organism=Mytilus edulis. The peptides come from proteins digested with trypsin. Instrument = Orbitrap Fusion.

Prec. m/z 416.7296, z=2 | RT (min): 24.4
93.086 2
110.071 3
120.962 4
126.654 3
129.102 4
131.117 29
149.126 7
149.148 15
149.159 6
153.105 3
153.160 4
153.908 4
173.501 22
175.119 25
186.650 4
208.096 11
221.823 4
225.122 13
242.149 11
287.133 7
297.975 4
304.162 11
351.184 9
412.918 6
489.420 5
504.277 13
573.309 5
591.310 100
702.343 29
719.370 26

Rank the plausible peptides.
{"LQSSIER": "98%"}

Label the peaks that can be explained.
y1 = 175.12; y2 = 304.16; y4 = 504.28; y5 = 591.31; y6 = 719.37; b2 = 242.15; y2-17 = 287.13; y6-17 = 702.34; y6-18^2 = 351.18; b2-17 = 225.12

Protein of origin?
Uncharacterized protein (MEDL_49925, A0A8S3TVE5), residues 388 to 394.

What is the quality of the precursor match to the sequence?
m/z calculated: 416.7298. Resulting error: -0.5 ppm.

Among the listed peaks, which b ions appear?
b2.